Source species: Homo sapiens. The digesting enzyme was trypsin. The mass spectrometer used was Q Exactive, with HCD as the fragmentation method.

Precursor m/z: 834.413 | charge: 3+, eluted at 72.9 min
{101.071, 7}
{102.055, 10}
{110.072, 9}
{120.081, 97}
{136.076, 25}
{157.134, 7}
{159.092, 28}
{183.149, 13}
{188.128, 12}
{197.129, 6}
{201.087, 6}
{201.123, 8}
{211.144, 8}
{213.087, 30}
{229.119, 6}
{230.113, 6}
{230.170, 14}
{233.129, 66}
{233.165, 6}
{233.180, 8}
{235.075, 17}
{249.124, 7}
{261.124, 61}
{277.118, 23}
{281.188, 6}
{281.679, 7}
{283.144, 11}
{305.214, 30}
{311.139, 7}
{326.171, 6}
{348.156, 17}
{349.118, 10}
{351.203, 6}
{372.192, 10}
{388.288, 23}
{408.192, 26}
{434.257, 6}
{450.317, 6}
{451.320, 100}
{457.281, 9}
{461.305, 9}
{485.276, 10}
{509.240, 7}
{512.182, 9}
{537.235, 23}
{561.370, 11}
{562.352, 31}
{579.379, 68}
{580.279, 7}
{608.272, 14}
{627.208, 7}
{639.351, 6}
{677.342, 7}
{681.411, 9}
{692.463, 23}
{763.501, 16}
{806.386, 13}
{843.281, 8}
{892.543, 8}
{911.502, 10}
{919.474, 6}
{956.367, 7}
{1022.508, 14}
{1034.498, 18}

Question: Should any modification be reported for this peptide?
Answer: Modified: yes (oxidation on M1 and a TMTpro tag on K18).

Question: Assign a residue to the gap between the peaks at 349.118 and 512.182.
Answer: The residue mass of tyrosine (Y) is 163.063, which matches the gap of 163.064.

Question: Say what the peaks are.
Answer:
101.071: imm(Q)
102.055: imm(E)
120.081: imm(F)
136.076: imm(Y)
235.075: b2
281.679: y2-NH3^2+
305.214: tag ion
348.156: internal FEA
349.118: b3
408.192: internal PYF
451.320: y1
457.281: internal LFVP
512.182: b4
537.235: internal PYFE
561.370: y2-H2O
562.352: y2-NH3
579.379: y2
608.272: internal PYFEA
627.208: b5
692.463: y3
763.501: y4
843.281: b7
892.543: y5
956.367: b8

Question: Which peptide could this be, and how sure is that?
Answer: M[Oxidation]SNYDTDLFVPYFEAIQK[TMTpro] (prob. 99%)

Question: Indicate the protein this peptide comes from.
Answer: Alanine--tRNA ligase, cytoplasmic (AARS1, P49588), residues 255 to 272.

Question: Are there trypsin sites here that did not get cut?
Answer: The peptide contains none.

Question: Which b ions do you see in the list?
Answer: b2, b3, b4, b5, b7 and b8.